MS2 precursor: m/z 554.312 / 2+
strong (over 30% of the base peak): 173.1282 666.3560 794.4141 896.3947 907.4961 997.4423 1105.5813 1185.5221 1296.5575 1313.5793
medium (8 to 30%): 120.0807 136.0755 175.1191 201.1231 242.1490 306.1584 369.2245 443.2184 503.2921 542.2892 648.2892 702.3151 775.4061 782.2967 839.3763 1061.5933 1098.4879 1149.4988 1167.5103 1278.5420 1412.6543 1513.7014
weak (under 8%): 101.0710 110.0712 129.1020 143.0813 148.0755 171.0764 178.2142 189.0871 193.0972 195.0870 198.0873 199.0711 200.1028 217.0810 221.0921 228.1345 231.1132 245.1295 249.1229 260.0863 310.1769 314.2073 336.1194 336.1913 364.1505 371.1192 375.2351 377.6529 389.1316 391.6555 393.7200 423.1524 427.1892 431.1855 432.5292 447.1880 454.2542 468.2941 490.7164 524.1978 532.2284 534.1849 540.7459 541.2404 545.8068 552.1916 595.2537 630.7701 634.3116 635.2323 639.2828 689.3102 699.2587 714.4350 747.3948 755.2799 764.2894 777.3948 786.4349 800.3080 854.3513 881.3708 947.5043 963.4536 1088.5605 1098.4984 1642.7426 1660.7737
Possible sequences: {"TVIQYQTVR": 0.99}
Calculated mass: 1106.6084 Da
Bonds covered: 6 of 8
Measured neutral mass: 1106.609 Da
Peak assignments:
y7: 907.4961
a2: 173.1282
y5: 666.3560
y6: 794.4141
immonium Y: 136.0755
b2: 201.1231
y1: 175.1191
y4: 503.2921
immonium Q: 101.0710
y6-NH3: 777.3948
y7 2+: 454.2542
y3: 375.2351
b3: 314.2073

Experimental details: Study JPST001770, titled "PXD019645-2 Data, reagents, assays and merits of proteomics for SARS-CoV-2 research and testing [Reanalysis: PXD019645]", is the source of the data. Proteolytic enzyme: trypsin. The experiment used Orbitrap Fusion Lumos as its mass spectrometer.